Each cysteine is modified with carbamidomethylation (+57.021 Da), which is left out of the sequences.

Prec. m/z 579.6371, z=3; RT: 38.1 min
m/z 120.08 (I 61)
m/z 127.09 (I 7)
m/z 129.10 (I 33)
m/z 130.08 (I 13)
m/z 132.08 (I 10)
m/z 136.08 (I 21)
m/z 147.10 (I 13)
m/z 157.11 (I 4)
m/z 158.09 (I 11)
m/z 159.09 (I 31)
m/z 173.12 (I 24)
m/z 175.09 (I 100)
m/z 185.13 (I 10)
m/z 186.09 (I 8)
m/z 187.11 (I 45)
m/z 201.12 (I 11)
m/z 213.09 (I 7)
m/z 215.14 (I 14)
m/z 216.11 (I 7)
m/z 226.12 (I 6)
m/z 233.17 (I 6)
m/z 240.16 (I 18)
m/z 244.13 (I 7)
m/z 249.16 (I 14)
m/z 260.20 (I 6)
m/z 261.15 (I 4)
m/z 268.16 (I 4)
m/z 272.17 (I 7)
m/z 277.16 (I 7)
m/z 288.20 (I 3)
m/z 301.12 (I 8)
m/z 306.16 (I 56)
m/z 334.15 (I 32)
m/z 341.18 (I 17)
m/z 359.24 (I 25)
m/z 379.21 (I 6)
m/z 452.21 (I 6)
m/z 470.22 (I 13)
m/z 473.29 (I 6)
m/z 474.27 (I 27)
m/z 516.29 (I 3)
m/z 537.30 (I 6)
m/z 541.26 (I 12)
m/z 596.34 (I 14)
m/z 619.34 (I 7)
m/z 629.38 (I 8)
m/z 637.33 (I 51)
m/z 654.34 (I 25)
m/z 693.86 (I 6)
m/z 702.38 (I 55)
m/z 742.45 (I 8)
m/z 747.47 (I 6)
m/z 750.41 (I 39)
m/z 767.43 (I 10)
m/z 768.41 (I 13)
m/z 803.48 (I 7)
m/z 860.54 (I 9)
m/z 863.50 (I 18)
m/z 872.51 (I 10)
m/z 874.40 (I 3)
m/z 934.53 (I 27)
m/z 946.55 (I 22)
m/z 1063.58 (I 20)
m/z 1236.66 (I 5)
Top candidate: FWPDKEAILYDALR
Match probability: 99%
Bonds covered: 10 of 13
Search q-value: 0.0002
Source protein: HTH-type transcriptional regulator YjdC (yjdC, P0ACU7)
Residues: 41-54
Labelled peaks: 120.08 -> immonium F, 136.08 -> immonium Y, 158.09 -> y1-17, 159.09 -> immonium W, 185.13 -> int(AI), 213.09 -> int(PD), 244.13 -> int(DK), 249.16 -> int(LY-28), 277.16 -> int(LY), 288.20 -> y2, 306.16 -> a2, 334.15 -> b2, 341.18 -> int(PDK), 359.24 -> y3, 470.22 -> int(PDKE), 474.27 -> y4, 541.26 -> int(PDKEA), 596.34 -> y10^2+, 637.33 -> y5, 654.34 -> int(PDKEAI), 693.86 -> y12-17^2+, 702.38 -> y12^2+, 750.41 -> y6, 863.50 -> y7, 874.40 -> b7, 934.53 -> y8, 1063.58 -> y9

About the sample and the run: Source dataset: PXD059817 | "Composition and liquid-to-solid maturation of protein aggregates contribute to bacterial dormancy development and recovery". Species sampled: Escherichia coli. Cells lysed by homogenizer and sonication; aggregate pellet washed with Triton X-100/deoxycholate, solubilized in 8 M urea, reduced, alkylated, trypsin digested, C18 cleaned; nano-LC C18 reverse phase, Q Exactive HF positive mode DDA top 10. Recorded for this sample: material: cells; extract: insoluble protein aggregates (detergent-washed pellet). The protease used was trypsin. MS used: Q Exactive HF.